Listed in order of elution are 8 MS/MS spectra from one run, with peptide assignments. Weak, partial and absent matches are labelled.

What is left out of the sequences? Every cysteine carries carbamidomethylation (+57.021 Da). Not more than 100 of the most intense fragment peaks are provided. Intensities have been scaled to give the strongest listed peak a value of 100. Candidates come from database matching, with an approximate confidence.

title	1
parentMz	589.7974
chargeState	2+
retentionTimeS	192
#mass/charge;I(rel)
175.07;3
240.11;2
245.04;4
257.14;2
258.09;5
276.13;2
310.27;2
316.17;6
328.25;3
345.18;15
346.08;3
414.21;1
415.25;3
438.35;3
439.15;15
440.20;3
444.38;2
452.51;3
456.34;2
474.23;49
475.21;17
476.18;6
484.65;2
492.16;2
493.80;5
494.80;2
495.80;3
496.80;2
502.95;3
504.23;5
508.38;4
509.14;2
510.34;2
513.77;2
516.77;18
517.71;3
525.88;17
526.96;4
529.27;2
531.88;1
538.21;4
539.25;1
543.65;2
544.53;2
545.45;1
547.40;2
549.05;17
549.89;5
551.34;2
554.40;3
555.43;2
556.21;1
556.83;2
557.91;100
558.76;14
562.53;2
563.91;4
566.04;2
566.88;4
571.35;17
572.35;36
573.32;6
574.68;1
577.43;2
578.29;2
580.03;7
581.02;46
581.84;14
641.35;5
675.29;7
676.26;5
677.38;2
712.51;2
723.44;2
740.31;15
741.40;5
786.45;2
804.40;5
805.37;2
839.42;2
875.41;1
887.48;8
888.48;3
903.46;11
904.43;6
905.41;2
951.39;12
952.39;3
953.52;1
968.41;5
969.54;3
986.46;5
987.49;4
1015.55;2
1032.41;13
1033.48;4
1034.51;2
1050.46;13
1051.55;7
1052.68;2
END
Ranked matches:
1. KVM[+15.9949]EHVYEK	0.99
Error: +0.1 ppm
Peak assignments: {"258.09": "y2-H2O+", "276.13": "y2+", "439.15": "y3+", "440.20": "y3+ isotope", "504.23": "b4+", "516.77": "b8++ or y8-H2O++", "525.88": "y8++", "538.21": "y4+", "539.25": "y4+ isotope", "581.02": "precursor-H2O++", "641.35": "b5+", "675.29": "y5+", "740.31": "b6+", "741.40": "b6+ isotope", "804.40": "y6+", "805.37": "y6+ isotope", "903.46": "b7+", "904.43": "b7+ isotope", "951.39": "y7+", "952.39": "y7+ isotope", "1032.41": "b8+", "1050.46": "y8+", "1051.55": "y8+ isotope"}

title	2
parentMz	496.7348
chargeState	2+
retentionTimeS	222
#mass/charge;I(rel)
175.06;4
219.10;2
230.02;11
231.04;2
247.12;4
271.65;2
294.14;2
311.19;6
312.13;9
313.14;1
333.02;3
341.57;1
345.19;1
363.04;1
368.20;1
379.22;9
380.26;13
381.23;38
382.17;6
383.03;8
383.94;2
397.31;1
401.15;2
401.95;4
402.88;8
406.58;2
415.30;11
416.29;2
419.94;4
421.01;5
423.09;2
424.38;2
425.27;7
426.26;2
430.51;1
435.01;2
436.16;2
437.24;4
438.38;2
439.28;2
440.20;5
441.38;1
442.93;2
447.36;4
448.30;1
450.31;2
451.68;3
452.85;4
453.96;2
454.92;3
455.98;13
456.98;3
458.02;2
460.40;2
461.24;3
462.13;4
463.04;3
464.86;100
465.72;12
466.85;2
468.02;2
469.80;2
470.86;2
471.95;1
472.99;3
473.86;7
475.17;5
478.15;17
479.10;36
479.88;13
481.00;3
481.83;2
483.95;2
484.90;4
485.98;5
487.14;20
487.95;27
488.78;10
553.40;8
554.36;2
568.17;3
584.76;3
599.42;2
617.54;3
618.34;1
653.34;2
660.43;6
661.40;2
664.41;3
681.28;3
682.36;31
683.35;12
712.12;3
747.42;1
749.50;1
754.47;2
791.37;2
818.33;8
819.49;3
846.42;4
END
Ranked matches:
1. YM[+15.9949]EQLHR	0.98
Error: +0.5 ppm
Peak assignments: {"175.06": "y1+", "311.19": "b2+", "312.13": "y2+", "415.30": "y6++", "425.27": "y3+", "426.26": "y3+ isotope", "440.20": "b3+", "441.38": "b3+ isotope", "487.95": "precursor-H2O++", "553.40": "y4+", "554.36": "y4+ isotope", "568.17": "b4+", "681.28": "b5+", "682.36": "y5+", "683.35": "y5+ isotope", "818.33": "b6+", "819.49": "b6+ isotope"}

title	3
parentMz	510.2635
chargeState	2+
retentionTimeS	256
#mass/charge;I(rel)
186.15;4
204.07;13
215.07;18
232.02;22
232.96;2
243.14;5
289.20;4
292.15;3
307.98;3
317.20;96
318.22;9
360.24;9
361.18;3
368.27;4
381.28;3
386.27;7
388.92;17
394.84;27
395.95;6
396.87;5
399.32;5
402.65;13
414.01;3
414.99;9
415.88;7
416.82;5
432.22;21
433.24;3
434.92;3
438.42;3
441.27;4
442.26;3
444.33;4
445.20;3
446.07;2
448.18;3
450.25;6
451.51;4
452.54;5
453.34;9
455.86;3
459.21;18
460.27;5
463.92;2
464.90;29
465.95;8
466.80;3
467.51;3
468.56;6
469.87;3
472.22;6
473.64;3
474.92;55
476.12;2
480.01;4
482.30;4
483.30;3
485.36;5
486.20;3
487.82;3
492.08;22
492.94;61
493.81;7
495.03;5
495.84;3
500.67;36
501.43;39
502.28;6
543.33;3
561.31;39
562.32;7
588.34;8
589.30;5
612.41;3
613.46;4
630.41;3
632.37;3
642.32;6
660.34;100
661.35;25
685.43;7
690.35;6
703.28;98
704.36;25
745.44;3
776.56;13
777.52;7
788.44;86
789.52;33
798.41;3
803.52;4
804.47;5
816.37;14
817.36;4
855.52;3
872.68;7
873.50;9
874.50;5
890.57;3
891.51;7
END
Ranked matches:
1. ACKVEDLGK	0.99
Error: +0.7 ppm
Peak assignments: {"186.15": "y2-H2O+", "204.07": "y2+ or a2+", "215.07": "b2-NH3+", "232.02": "b2+", "317.20": "y3+", "360.24": "b3+", "361.18": "b3+ isotope", "394.84": "y7++", "432.22": "y4+", "433.24": "y4+ isotope", "441.27": "b4-H2O+", "459.21": "b4+", "460.27": "b4+ isotope", "474.92": "y8++", "501.43": "precursor-H2O++", "561.31": "y5+", "562.32": "y5+ isotope", "588.34": "b5+", "642.32": "y6-H2O+", "660.34": "y6+", "661.35": "y6+ isotope", "703.28": "b6+", "704.36": "b6+ isotope", "788.44": "y7+", "789.52": "y7+ isotope", "798.41": "b7-H2O+", "816.37": "b7+", "817.36": "b7+ isotope", "873.50": "b8+", "874.50": "b8+ isotope"}

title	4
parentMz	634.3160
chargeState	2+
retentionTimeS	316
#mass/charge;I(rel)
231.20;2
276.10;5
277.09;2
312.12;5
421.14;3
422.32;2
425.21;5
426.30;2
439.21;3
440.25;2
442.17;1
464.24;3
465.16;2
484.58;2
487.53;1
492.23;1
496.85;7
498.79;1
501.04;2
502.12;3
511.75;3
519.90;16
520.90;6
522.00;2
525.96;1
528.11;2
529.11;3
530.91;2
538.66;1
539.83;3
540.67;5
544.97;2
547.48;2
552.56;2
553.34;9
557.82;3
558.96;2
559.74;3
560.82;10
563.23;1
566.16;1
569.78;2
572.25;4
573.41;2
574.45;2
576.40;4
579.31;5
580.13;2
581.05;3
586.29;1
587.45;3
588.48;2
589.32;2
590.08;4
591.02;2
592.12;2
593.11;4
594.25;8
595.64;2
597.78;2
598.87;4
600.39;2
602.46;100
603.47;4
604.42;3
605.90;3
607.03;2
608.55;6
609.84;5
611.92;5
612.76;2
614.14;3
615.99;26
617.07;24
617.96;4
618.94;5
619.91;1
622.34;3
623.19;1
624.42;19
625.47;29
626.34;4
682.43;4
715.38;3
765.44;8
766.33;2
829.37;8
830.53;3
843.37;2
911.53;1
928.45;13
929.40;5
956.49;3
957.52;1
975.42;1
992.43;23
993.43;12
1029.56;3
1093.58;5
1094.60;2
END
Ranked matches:
1. FKYM[+15.9949]EQLHR	0.99
Error: -0.4 ppm
Peak assignments: {"276.10": "b2+", "312.12": "y2+", "421.14": "b3-H2O+", "425.21": "y3+", "439.21": "b3+", "553.34": "y4+", "560.82": "y8++", "625.47": "precursor-H2O++", "682.43": "y5+", "715.38": "b5+", "829.37": "y6+", "830.53": "y6+ isotope", "928.45": "a7+", "956.49": "b7+", "957.52": "b7+ isotope", "992.43": "y7+", "993.43": "y7+ isotope", "1093.58": "b8+", "1094.60": "b8+ isotope"}

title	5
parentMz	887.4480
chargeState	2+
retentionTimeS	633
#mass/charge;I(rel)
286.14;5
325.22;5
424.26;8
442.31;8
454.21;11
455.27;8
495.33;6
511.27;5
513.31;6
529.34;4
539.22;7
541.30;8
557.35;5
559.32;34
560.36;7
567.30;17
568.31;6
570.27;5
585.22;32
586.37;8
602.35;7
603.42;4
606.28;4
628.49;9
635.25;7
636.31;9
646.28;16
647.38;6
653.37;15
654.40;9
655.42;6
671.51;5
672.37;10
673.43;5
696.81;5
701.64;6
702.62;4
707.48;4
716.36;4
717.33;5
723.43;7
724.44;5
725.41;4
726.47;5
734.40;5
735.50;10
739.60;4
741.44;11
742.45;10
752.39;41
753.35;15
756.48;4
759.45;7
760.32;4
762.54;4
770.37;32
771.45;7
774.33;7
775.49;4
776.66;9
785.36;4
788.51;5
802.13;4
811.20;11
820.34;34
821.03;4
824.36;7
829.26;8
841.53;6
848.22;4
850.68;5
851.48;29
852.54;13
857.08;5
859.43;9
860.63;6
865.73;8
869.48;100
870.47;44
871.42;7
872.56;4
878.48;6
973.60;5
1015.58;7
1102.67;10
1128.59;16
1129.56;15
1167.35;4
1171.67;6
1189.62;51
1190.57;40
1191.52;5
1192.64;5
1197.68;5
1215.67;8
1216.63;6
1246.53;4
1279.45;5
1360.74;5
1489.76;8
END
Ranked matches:
1. SVVEGISSQPGSSPSGTVV	0.90
Error: +1.3 ppm
Peak assignments: {"286.14": "b3+", "454.21": "b5-H2O+", "541.30": "y6-H2O+", "557.35": "a6+", "559.32": "y6+", "560.36": "y6+ isotope", "567.30": "b6-H2O+", "585.22": "b6+", "586.37": "b6+ isotope", "646.28": "y7+", "647.38": "y7+ isotope", "672.37": "b7+", "673.43": "b7+ isotope", "741.44": "b8-H2O+", "759.45": "b8+", "760.32": "b8+ isotope", "859.43": "a9+", "869.48": "b9-H2O+", "870.47": "b9-H2O+ isotope", "878.48": "precursor-H2O++", "1015.58": "y11+", "1102.67": "y12+", "1128.59": "b12+", "1189.62": "y13+", "1190.57": "y13+ isotope", "1197.68": "b13-H2O+", "1215.67": "b13+", "1216.63": "b13+ isotope"}

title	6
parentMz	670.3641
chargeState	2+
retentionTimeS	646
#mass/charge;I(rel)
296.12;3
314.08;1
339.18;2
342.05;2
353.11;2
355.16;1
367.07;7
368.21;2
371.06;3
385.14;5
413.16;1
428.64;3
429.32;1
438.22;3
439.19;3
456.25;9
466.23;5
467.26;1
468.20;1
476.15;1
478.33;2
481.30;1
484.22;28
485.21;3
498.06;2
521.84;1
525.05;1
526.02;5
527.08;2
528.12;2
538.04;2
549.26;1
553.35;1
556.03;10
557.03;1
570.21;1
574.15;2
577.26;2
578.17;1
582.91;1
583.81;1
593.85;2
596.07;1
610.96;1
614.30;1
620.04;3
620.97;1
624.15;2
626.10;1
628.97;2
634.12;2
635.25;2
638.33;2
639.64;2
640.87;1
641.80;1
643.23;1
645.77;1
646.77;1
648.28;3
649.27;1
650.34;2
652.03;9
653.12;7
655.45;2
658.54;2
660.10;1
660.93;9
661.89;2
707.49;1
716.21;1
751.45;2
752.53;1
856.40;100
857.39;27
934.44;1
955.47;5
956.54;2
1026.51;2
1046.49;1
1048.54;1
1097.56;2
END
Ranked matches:
1. ELAAVPPELTGSR	0.90
Error: -0.5 ppm
Peak assignments: {"296.12": "b3-H2O+", "367.07": "b4-H2O+", "368.21": "b4-H2O+ isotope", "385.14": "b4+", "428.64": "y8++", "456.25": "a5+", "466.23": "b5-H2O+", "467.26": "b5-H2O+ isotope", "484.22": "b5+", "485.21": "b5+ isotope", "856.40": "y8+", "857.39": "y8+ isotope", "955.47": "y9+", "956.54": "y9+ isotope"}

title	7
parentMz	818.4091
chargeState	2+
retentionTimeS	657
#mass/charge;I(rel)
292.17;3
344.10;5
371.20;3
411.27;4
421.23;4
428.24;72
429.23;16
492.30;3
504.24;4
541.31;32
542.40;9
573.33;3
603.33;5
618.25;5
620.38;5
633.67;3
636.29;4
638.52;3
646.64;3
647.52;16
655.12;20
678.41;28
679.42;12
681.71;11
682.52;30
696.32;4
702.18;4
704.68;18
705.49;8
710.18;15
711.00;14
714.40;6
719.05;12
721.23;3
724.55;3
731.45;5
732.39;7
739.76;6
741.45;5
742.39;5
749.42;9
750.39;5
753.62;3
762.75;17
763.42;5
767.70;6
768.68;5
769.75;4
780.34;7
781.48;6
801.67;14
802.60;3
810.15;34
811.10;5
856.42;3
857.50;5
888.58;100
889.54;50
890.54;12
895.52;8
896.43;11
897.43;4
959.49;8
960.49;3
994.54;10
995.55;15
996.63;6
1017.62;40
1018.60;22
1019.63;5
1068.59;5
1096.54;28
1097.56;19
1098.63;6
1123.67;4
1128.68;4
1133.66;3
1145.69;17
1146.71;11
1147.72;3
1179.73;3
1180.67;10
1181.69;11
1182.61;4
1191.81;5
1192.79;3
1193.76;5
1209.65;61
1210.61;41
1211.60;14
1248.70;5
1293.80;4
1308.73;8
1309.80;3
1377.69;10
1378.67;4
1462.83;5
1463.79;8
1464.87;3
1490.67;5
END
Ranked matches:
1. VEDLGKVDFEDEIK	0.55
Peak assignments: {"344.10": "b3+", "504.24": "y4+", "704.68": "y12++", "741.45": "b7+", "763.42": "y6-NH3+", "780.34": "y6+", "856.42": "b8+", "895.52": "y7+", "994.54": "y8+", "1179.73": "y10+"}

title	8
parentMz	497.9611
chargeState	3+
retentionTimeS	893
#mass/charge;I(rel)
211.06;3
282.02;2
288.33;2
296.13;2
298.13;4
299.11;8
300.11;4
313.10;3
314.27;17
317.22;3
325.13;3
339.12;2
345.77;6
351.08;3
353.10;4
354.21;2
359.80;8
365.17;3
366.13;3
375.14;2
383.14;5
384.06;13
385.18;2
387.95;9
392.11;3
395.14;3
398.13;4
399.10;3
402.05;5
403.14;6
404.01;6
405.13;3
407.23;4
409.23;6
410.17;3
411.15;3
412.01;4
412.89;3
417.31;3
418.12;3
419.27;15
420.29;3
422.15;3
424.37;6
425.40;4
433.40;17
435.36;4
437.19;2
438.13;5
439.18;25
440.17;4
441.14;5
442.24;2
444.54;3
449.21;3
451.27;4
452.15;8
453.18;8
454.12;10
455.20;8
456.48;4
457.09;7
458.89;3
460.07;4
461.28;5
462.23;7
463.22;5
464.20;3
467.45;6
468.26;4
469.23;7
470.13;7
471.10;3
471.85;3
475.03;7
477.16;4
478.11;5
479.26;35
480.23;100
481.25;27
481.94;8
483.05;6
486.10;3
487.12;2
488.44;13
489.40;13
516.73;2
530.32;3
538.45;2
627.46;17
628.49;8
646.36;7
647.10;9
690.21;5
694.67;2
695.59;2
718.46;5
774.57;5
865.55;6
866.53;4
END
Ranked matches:
1. LSYRVVFPLELR	0.99
Error: +0.4 ppm
Peak assignments: {"314.27": "y5++", "387.95": "y6++", "417.31": "y3+", "433.40": "b7++", "481.94": "b8++", "530.32": "y4+", "627.46": "y5+", "628.49": "y5+ isotope", "718.46": "b6+", "865.55": "b7+", "866.53": "b7+ isotope"}

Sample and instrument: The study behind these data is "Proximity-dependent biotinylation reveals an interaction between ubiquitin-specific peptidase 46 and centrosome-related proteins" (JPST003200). The specimen is from Mus musculus. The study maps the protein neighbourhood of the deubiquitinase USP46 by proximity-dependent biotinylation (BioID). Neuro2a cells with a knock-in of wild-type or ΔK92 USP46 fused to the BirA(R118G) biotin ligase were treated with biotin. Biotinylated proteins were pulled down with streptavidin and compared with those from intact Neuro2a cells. Streptavidin pull-down of biotinylated proteins, SDS-PAGE cut into 15 slices per lane, in-gel trypsin digestion; nanoLC C18 with LTQ-Orbitrap Velos Pro, top-12 data-dependent ion-trap CID, Mascot search. Recorded for this sample: strain: Neuro2a; material: cells; treatment: biotin; extract: streptavidin pull-down, SDS-PAGE gel slice, in-gel trypsin digest; method: nanoLC C18, LTQ-Orbitrap Velos Pro, data-dependent CID. The proteins had been digested by trypsin. Fragment m/z values are accurate only to about 0.5.